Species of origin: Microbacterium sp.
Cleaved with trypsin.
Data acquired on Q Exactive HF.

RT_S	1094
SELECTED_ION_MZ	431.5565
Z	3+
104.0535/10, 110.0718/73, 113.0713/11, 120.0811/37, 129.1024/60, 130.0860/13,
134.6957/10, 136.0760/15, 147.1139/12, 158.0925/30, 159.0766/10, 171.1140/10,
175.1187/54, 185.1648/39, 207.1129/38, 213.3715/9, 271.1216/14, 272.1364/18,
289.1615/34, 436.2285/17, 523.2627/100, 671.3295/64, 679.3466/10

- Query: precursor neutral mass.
  It is 1291.648 Da, since (m/z − 1.00728) × 3 gives that value.

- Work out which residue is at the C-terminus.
  R, that is, arginine.

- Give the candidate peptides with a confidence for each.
  MRPTQGVSFGGR
Confidence: secure, 99%

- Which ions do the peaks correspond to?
  175.1187 = y1 +R, 289.1615 = y3 +GG, 436.2285 = y4 +F, 523.2627 = y5 +S, 679.3466 = y7 +GV, 671.3295 = b6, 158.0925 = y1-NH3, 272.1364 = y3-NH3, 271.1216 = b2-NH3, 104.0535 = M immonium, 120.0811 = F immonium

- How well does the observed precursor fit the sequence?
  m/z calculated: 431.5558. Resulting error: +1.6 ppm.

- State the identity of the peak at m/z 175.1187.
  m/z 175.1187 represents y1, namely the last residue (R), charge 1+.